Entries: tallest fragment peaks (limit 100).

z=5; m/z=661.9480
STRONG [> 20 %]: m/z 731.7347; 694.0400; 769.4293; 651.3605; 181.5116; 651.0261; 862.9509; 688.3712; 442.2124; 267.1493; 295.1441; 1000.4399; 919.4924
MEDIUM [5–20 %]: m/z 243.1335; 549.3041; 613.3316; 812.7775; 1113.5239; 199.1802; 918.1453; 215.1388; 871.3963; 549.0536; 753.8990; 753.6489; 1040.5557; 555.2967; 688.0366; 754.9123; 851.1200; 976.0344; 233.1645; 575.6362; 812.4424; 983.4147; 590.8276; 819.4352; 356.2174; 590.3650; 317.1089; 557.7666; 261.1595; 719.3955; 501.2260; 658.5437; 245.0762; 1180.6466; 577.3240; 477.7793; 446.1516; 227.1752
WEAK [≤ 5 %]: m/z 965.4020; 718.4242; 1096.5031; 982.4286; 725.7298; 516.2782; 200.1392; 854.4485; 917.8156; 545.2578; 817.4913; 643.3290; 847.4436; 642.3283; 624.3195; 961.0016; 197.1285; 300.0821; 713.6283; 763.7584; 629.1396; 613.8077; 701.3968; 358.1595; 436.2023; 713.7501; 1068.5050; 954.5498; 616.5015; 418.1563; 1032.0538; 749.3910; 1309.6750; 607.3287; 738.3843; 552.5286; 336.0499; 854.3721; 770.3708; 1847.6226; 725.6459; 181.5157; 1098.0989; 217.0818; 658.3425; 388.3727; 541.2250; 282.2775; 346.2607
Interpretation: FFFLSNDELIEILSEAKEPEHVQPFAKK (confident)
PTMs: none; Elemental formula: C155H233N35O45; Calculated monoisotopic mass: 3304.7020 Da; Explained intensity: 73%; Bonds covered: 19 of 27; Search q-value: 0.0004; Neutral mass: 3304.704 Da; Stretches of unproven order: N6-D7, K17-E18, P19-E20, P24-K28
Assignments:
- internal-LI-CO, 199.1802
- internal-AK, 200.1392
- internal-EL-CO, 215.1388
- internal-SE, 217.0818
- internal-LI, 227.1752
- internal-FL-CO, 233.1645
- internal-EL, 243.1335
- internal-DE, 245.0762
- internal-FL, 261.1595
- a_2, 267.1493
- b_2, 295.1441
- internal-SND, 317.1089
- internal-ELI, 356.2174
- internal-DEL, 358.1595
- b_3, 442.2124
- internal-SNDE, 446.1516
- y_8^2, 477.7793
- b_4, 555.2967
- y_15^3, 575.6362
- y_5, 590.3650
- y_10^2, 590.8276
- y_16^3, 613.3316
- b_5-H2O, 624.3195
- b_5, 642.3283
- y_17^3, 651.0261
- y_17^3 iso1, 651.3605
- prec-H2O^5, 658.3425
- prec-NH3^5, 658.5437
- y_18^3, 694.0400
- y_6-NH3, 701.3968
- y_6, 718.4242
- y_12^2, 719.3955
- y_19^3, 731.7347
- y_13^2, 754.9123
- y_20^3, 769.4293
- y_21^3, 812.4424
- y_21^3 iso1, 812.7775
- y_7, 817.4913
- y_14^2, 819.4352
- b_7-NH3, 854.3721
- y_15^2, 862.9509
- b_7, 871.3963
- y_24^3, 917.8156
- y_16^2, 919.4924
- y_8, 954.5498
- y_17^2, 976.0344
- b_8-H2O, 982.4286
- b_8-NH3, 983.4147
- b_8, 1000.4399
- y_18^2, 1040.5557
- b_9-NH3, 1096.5031
- b_9, 1113.5239
- y_10, 1180.6466

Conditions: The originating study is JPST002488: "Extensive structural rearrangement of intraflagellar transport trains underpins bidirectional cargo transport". Biological source: Chlamydomonas reinhardtii. Experimental condition: strain: CC-4422 (dhc1b-3, mt+); genotype: dhc1b-3 temperature-sensitive dynein-2 heavy chain mutant; material: cilia; treatment: 34 °C for 10 hours, in situ DSSO cross-linking; medium: Tris-acetate-phosphate (TAP); extract: DSSO cross-linked peptides, size exclusion chromatography fraction; fraction: SEC A4. Enzyme used for proteolysis: trypsin. The mass spectrometer used for acquisition was Orbitrap Eclipse.